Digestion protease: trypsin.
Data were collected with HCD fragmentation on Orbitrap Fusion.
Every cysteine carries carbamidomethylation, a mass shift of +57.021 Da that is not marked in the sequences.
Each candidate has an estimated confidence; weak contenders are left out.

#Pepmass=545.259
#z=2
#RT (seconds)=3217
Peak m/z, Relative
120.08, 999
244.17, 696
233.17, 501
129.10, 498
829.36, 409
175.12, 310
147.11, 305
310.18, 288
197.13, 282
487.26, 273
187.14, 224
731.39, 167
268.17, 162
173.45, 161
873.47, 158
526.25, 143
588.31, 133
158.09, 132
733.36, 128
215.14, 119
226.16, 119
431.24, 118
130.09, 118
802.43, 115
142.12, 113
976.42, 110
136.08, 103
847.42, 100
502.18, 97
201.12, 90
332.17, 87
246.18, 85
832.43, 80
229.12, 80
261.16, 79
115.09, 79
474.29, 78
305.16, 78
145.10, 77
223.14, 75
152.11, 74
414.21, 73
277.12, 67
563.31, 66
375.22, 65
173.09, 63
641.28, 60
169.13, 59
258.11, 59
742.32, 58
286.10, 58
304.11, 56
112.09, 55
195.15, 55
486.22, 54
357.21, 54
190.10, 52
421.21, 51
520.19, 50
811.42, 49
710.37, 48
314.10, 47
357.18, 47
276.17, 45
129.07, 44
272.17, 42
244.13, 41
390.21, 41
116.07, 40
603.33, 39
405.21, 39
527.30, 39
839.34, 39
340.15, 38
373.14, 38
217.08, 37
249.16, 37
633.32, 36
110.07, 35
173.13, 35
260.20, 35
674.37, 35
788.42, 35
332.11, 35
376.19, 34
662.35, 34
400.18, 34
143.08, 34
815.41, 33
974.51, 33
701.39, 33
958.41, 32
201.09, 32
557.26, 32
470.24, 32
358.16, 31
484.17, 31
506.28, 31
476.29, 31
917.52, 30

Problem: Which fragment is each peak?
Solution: 147.11 y1 | 310.18 y2 | 526.25 y4 | 641.28 y5 | 742.32 y6 | 829.36 y7 | 976.42 y8 | 261.16 b2 | 129.10 y1-H2O | 130.09 y1-NH3 | 421.21 y3-H2O | 958.41 y8-H2O | 233.17 a2 | 286.10 int. STD-H2O | 304.11 int. STD | 314.10 int. DSE-H2O | 332.11 int. DSE | 120.08 Imm-F | 136.08 Imm-Y

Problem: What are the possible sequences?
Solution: LFSTDSEYK, probability 0.99
Probably co-isolated: LTAAGAEVEVK, 2+, precursor 544.30. Ions: 215.14 b2 | 246.18 y2 | 357.21 b4 | 375.22 y3 | 474.29 y4 | 603.33 y5 | 674.37 y6 | 731.39 y7 | 802.43 y8 | 873.47 y9 | 974.51 y10